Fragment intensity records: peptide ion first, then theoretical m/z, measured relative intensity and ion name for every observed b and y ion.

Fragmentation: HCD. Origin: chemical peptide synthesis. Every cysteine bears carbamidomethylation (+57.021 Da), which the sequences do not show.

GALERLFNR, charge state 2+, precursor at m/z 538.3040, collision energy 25
{129.066, 6}(b2) {175.119, 62}(y1)
{242.150, 17}(b3) {289.162, 11}(y2)
{353.211, 100}(y5++) {371.193, 5}(b4)
{417.733, 6}(y6++) {436.230, 20}(y3)
{474.275, 5}(y7++) {527.294, 16}(b5)
{549.314, 30}(y4) {640.378, 10}(b6)
{787.446, 21}(b7) {901.489, 45}(b8)

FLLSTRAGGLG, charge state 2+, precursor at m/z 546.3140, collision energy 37
{189.123, 2}(y2) {261.160, 27}(b2)
{303.166, 1}(y4) {374.244, 1}(b3)
{395.235, 1}(b7++) {416.238, 1}(y9++)
{461.276, 1}(b4) {530.305, 5}(y6)
{631.352, 19}(y7) {718.384, 67}(y8)
{789.462, 1}(b7) {831.468, 100}(y9)
{846.483, 1}(b8) {903.505, 6}(b9)
{944.552, 11}(y10)

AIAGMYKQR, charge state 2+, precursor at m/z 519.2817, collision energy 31
{175.119, 57}(y1) {185.128, 25}(b2)
{303.178, 13}(y2) {363.192, 6}(y5++)
{391.703, 17}(y6++) {427.221, 47}(y7++)
{431.272, 14}(y3) {594.336, 17}(y4)
{725.376, 16}(y5) {782.398, 37}(y6)
{853.435, 100}(y7)

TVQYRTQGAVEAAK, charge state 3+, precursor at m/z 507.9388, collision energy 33
{147.113, 15}(y1) {201.123, 23}(b2)
{218.150, 13}(y2) {259.153, 1}(y5++)
{289.187, 12}(y3) {324.677, 1}(b5++)
{329.182, 2}(b3) {418.230, 7}(y4)
{437.735, 1}(y9++) {439.230, 1}(b7++)
{503.259, 1}(b9++) {515.786, 4}(y10++)
{597.317, 31}(y11++) {645.357, 5}(y7)
{648.346, 1}(b5) {652.833, 23}(b12++)
{661.347, 100}(y12++) {710.881, 6}(y13++)
{749.394, 1}(b6) {773.415, 1}(y8)
{874.463, 1}(y9) {877.453, 1}(b7)
{1005.511, 1}(b9) {1030.564, 1}(y10)

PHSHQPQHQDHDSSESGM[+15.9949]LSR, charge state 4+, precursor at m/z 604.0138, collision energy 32
{175.119, 13}(y1) {235.119, 100}(b2)
{262.151, 30}(y2) {294.138, 37}(b5++)
{322.151, 11}(b3) {333.666, 18}(y6++)
{375.235, 49}(y3) {406.694, 11}(b7++)
{441.703, 9}(y8++) {459.210, 25}(b4)
{482.208, 64}(b12+++) {511.219, 55}(b13+++)
{522.270, 20}(y4) {534.558, 22}(y14+++)
{540.230, 11}(b14+++) {577.245, 34}(y15+++)
{579.292, 53}(y5) {583.244, 36}(b15+++)
{587.268, 24}(b5) {596.766, 16}(b10++)
{611.262, 14}(y11++) {612.254, 20}(b16+++)
{631.262, 14}(b17+++) {666.324, 91}(y6)
{722.809, 15}(b12++) {726.979, 43}(y19+++)
{766.325, 14}(b13++) {772.665, 32}(y20+++)
{795.367, 24}(y7) {801.334, 55}(y14++)
{865.363, 20}(y15++) {882.399, 48}(y8)
{913.890, 44}(y16++) {969.431, 41}(y9)

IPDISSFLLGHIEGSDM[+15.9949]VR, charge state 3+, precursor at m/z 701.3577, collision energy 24
{175.119, 8}(y1) {211.144, 22}(b2)
{274.187, 1}(y2) {326.171, 35}(b3)
{421.223, 6}(y3) {439.255, 16}(b4)
{461.719, 2}(y8++) {526.287, 5}(b5)
{530.248, 13}(y9++) {536.250, 2}(y4)
{558.759, 19}(y10++) {590.822, 41}(b11++)
{615.301, 12}(y11++) {623.282, 1}(y5)
{647.364, 21}(b12++) {671.843, 11}(y12++)
{680.303, 17}(y6) {711.885, 14}(b13++)
{740.396, 1}(b14++) {745.377, 11}(y13++)
{760.388, 5}(b7) {788.893, 30}(y14++)
{809.346, 33}(y7) {832.409, 100}(y15++)
{841.425, 4}(b16++) {873.472, 4}(b8)
{888.951, 44}(y16++) {922.430, 15}(y8)
{946.465, 80}(y17++) {964.477, 3}(b18++)
{986.556, 2}(b9) {994.991, 69}(y18++)
{1043.577, 3}(b10) {1059.489, 3}(y9)
{1116.510, 7}(y10) {1180.636, 4}(b11)
{1229.594, 1}(y11)

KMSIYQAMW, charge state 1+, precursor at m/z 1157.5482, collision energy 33
{205.097, 38}(y1) {260.143, 25}(b2)
{336.138, 26}(y2) {347.175, 27}(b3)
{407.175, 8}(y3) {460.259, 54}(b4)
{535.233, 5}(y4) {623.322, 49}(b5)
{698.297, 6}(y5) {751.381, 51}(b6)
{822.418, 100}(b7) {953.458, 62}(b8)

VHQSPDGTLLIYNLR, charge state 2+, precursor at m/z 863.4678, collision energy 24
{175.119, 8}(y1) {237.135, 100}(b2)
{288.203, 2}(y2) {365.193, 57}(b3)
{402.246, 5}(y3) {452.225, 44}(b4)
{565.309, 17}(y4) {637.859, 5}(y11++)
{664.305, 9}(b6) {678.393, 12}(y5)
{681.375, 1}(y12++) {721.326, 2}(b7)
{745.404, 11}(y13++) {791.477, 7}(y6)
{813.934, 60}(y14++) {822.374, 3}(b8)
{904.561, 7}(y7) {1005.609, 1}(y8)
{1048.542, 7}(b10) {1062.631, 17}(y9)
{1161.626, 11}(b11) {1274.710, 68}(y11)
{1324.690, 4}(b12) {1361.742, 65}(y12)
{1438.733, 1}(b13) {1489.801, 66}(y13)
{1551.817, 2}(b14)